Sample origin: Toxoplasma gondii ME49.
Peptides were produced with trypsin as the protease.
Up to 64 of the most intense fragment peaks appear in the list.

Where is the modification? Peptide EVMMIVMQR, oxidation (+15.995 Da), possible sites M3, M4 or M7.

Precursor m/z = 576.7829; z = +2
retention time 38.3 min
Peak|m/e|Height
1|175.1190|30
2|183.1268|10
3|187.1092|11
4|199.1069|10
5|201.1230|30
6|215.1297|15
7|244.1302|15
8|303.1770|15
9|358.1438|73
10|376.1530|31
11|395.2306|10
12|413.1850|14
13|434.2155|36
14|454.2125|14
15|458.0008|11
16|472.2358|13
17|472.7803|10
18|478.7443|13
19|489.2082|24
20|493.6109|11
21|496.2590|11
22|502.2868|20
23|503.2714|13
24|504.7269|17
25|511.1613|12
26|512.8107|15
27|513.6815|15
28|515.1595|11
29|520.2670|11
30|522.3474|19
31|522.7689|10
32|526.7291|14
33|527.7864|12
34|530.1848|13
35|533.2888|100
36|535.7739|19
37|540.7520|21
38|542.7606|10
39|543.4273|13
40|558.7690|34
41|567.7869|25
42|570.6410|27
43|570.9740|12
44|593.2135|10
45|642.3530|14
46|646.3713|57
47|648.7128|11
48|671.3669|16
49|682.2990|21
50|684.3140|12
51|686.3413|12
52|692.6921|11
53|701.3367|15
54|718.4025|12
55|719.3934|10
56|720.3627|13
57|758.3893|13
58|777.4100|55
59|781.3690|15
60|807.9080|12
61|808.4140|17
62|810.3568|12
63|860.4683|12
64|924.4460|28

b3 at 376.1530 and y6 at 777.4100 can be matched with the modification on M3, but not with it on M4. Checked against y4 at 533.2888, y5 at 646.3713 and y6 at 777.4100: M3 fits, no fit for M7. Answer: M3 (EVM[Oxidation]MIVMQR).

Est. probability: 0.99
Peak identities: {"y1": 175.12, "a2": 201.12, "y2": 303.18, "b3-H2O": 358.14, "b3": 376.15, "y3": 434.22, "y7-NH3++": 454.21, "y4": 533.29, "y5": 646.37, "b6-H2O": 701.34, "y6": 777.41, "y7": 924.45}